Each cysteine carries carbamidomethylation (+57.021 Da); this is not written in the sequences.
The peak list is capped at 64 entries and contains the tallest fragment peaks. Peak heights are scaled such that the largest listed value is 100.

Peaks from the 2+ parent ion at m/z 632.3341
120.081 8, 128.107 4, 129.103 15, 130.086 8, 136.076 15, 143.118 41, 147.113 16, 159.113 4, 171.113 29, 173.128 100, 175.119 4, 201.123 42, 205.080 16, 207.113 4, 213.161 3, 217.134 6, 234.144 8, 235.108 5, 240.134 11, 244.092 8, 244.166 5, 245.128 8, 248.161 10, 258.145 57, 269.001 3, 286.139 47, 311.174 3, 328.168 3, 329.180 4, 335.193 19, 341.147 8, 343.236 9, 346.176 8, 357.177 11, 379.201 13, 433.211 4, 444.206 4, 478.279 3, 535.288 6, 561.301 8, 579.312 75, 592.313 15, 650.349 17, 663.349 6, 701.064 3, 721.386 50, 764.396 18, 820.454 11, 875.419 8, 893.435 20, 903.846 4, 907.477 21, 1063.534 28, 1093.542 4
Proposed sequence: LGDASVAAPFTSK
Match probability: 99%
Modified residues: none
Molecular formula: C56H90N14O19
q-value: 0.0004
Observed mass: 1262.654 Da
Order not shown by the fragments: L1-G2, P9-F10
Assigned peaks:
120.081 8 [F immonium], 128.107 4 [unknown], 129.103 15 [y1-H2O], 130.086 8 [y1-NH3], 136.076 15 [unknown], 143.118 41 [a2], 147.113 16 [y1], 159.113 4 [unknown], 171.113 29 [b2], 173.128 100 [unknown], 175.119 4 [unknown], 201.123 42 [unknown], 205.080 16 [unknown], 207.113 4 [unknown], 213.161 3 [unknown], 217.134 6 [internal PF-CO], 234.144 8 [y2], 235.108 5 [unknown], 240.134 11 [internal AAP], 244.092 8 [internal GDA], 244.166 5 [unknown], 245.128 8 [internal PF], 248.161 10 [unknown], 258.145 57 [a3], 269.001 3 [unknown], 286.139 47 [b3], 311.174 3 [unknown], 328.168 3 [unknown], 329.180 4 [a4], 335.193 19 [y3], 341.147 8 [unknown], 343.236 9 [unknown], 346.176 8 [internal PFT], 357.177 11 [b4], 379.201 13 [unknown], 433.211 4 [unknown], 444.206 4 [b5], 478.279 3 [unknown], 535.288 6 [unknown], 561.301 8 [y5-H2O], 579.312 75 [y5], 592.313 15 [unknown], 650.349 17 [y6], 663.349 6 [unknown], 701.064 3 [unknown], 721.386 50 [y7], 764.396 18 [b9-H2O], 820.454 11 [y8], 875.419 8 [unknown], 893.435 20 [unknown], 903.846 4 [unknown], 907.477 21 [y9], 1063.534 28 [unknown], 1093.542 4 [y11]

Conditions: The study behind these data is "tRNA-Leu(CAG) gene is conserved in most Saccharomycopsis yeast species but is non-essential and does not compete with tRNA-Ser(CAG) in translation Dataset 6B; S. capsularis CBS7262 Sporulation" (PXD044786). Biological source: Saccharomycopsis capsularis. Sample details: strain: CBS7262; material: cells; treatment: sporulation conditions; medium: YM agar; time: 24 days at 25°C. Protease: trypsin. Acquisition instrument: Q Exactive. Fragment peaks have been charge-reduced to 1+ wherever their charge could be determined.